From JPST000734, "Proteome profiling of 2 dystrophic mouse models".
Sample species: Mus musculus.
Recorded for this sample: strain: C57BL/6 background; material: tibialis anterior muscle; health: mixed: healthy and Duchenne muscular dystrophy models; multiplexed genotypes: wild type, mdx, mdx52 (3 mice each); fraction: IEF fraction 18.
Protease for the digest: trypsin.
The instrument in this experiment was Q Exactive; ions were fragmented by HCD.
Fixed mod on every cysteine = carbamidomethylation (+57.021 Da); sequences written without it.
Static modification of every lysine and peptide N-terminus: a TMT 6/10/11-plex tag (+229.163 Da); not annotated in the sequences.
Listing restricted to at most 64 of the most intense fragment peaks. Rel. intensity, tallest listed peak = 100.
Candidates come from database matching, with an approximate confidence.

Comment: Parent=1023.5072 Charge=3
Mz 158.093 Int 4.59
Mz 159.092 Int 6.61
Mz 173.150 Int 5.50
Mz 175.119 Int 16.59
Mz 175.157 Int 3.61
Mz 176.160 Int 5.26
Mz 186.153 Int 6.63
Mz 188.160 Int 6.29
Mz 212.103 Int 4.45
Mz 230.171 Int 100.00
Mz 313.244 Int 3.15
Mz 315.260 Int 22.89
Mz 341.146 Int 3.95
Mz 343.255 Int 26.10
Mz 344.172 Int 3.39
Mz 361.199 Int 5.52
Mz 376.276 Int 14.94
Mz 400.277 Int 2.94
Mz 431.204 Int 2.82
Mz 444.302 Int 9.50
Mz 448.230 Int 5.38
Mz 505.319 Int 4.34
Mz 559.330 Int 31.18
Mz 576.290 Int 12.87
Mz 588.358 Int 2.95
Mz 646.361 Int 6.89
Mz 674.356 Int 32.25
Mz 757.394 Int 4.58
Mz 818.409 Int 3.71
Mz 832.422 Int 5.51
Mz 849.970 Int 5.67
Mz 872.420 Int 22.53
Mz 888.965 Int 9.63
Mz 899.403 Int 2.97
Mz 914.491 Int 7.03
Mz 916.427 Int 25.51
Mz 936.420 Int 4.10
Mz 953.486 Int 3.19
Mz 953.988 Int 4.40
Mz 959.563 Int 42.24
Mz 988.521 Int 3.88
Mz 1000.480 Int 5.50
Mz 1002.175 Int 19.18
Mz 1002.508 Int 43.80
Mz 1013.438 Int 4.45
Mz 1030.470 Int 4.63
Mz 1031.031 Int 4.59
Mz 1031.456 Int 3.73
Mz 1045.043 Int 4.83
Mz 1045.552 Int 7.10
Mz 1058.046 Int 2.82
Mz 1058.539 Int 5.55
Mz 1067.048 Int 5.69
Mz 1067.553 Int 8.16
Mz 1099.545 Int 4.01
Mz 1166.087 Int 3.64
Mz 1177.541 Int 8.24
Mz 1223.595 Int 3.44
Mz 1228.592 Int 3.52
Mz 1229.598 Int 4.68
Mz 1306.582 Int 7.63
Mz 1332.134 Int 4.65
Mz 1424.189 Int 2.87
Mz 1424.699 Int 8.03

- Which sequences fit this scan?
  ITDDM[Oxidation]DQVELKEFNPNEQSWR
Conf.: 0.99
Alternative assignments: none

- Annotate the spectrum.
  175.119 -> y1, 361.199 -> y2, 448.230 -> y3, 576.290 -> y4, 916.427 -> y7, 1030.470 -> y8, 1177.541 -> y9, 1306.582 -> y10, 832.422 -> y11^2+, 888.965 -> y12^2+, 953.486 -> y13^2+, 1067.048 -> y15^2+, 343.255 -> b1, 444.302 -> b2, 559.330 -> b3, 674.356 -> b4, 936.420 -> b6, 158.093 -> y1-NH3, 344.172 -> y2-NH3, 431.204 -> y3-NH3, 899.403 -> y7-NH3, 1013.438 -> y8-NH3, 1058.046 -> y15-H2O^2+, 1058.539 -> y15-NH3^2+, 757.394 -> b5-CH4SO, 872.420 -> b6-CH4SO, 1000.480 -> b7-CH4SO, 1099.545 -> b8-CH4SO, 1228.592 -> b9-CH4SO, 315.260 -> a1, 646.361 -> a4, 1002.175 -> precursor-CH4SO^3+, 212.103 -> internal-NP, 341.146 -> internal-PNE, 159.092 -> imm. W, 230.171 -> tag ion, 953.988 -> y13^2+ M+1, 1002.508 -> precursor-CH4SO^3+ M+1, 1067.553 -> y15^2+ M+1, 1229.598 -> b9-CH4SO M+1

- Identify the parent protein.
  DnaJ homolog subfamily A member 4 (Dnaja4, Q9JMC3), residues 355 to 375.

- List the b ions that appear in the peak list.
  b1, b2, b3, b4 and b6.

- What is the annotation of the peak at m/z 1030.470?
  The identity of the m/z 1030.470 peak is y8: the last 8 residues (NPNEQSWR), charge 1+.